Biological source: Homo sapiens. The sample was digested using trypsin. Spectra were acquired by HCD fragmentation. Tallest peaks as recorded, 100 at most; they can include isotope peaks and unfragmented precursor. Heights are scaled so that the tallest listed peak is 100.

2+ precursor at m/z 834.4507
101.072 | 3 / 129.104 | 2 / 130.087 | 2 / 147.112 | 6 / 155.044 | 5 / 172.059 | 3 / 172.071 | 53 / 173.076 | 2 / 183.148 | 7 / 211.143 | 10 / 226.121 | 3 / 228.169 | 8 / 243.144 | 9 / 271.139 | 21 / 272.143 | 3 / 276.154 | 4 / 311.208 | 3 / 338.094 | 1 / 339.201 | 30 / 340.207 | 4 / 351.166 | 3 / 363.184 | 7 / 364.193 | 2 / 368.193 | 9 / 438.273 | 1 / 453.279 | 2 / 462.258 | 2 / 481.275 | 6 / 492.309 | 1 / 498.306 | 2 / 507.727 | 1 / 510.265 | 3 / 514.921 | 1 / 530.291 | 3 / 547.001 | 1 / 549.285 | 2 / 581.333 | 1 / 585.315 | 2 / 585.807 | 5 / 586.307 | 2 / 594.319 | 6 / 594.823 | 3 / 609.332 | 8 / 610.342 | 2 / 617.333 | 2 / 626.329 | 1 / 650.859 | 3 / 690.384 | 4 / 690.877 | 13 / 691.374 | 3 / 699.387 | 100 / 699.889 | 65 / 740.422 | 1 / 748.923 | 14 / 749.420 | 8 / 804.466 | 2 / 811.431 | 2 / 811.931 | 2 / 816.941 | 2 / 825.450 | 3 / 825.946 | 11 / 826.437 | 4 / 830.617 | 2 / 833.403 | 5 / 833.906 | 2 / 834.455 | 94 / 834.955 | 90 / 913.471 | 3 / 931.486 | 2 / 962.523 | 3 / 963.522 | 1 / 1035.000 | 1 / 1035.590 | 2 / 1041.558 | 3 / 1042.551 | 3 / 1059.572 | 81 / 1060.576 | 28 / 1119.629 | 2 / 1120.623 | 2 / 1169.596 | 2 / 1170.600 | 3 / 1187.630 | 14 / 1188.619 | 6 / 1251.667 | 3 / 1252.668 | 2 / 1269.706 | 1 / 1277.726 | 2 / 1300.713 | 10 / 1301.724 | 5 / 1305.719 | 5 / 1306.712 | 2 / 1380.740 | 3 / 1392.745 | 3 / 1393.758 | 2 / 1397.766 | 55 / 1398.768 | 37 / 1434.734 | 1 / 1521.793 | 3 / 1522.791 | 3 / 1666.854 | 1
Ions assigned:
* 147.112 = y1+
* 276.154 = y2+
* 363.184 = y3+
* 462.258 = y4+
* 549.285 = y5+
* 962.523 = y9+
* 1059.572 = y10+
* 530.291 = y10++
* 1187.630 = y11+
* 594.319 = y11++
* 1300.713 = y12+
* 650.859 = y12++
* 1397.766 = y13+
* 699.387 = y13++
* 748.923 = y14++
* 172.071 = b2+
* 271.139 = b3+
* 368.193 = b4+
* 481.275 = b5+
* 609.332 = b6+
* 1119.629 = b11+
* 1305.719 = b13+
* 1392.745 = b14+
* 1521.793 = b15+
* 130.087 = y1-NH3+
* 1041.558 = y10-H2O+
* 1042.551 = y10-NH3+
* 1170.600 = y11-NH3+
* 585.315 = y11-H2O++
* 585.807 = y11-NH3++
* 1380.740 = y13-NH3+
* 690.384 = y13-H2O++
* 690.877 = y13-NH3++
* 155.044 = b2-NH3+
* 351.166 = b4-NH3+
* 243.144 = a3+
* 453.279 = a5+
* 581.333 = a6+
* 1277.726 = a13+
* 825.450 = precursor-H2O++
* 825.946 = precursor-NH3++
* 834.455 = precursor++
* 183.148 = PL-CO internal
* 211.143 = PL internal
* 339.201 = PLQ internal
* 173.076 = b2+ iso1
* 272.143 = b3+ iso1
* 340.207 = PLQ internal iso1
* 586.307 = y11-NH3++ iso1
* 594.823 = y11++ iso1
* 691.374 = y13-NH3++ iso1
* 699.889 = y13++ iso1
* 749.420 = y14++ iso1
* 834.955 = precursor++ iso1
* 963.522 = y9+ iso1
* 1060.576 = y10+ iso1
* 1120.623 = b11+ iso1
* 1301.724 = y12+ iso1
* 1306.712 = b13+ iso1
* 1393.758 = b14+ iso1
* 1398.768 = y13+ iso1
* 1522.791 = b15+ iso1
ID: GNVPLQPSARVSVSEK
ID confidence: confident
Theoretical neutral mass: 1666.9002 Da; Source protein: Myosin light chain kinase, smooth muscle (MYLK, Q15746); Protein positions: 197-212; Protein's organism: Homo sapiens; Neutral mass: 1666.887 Da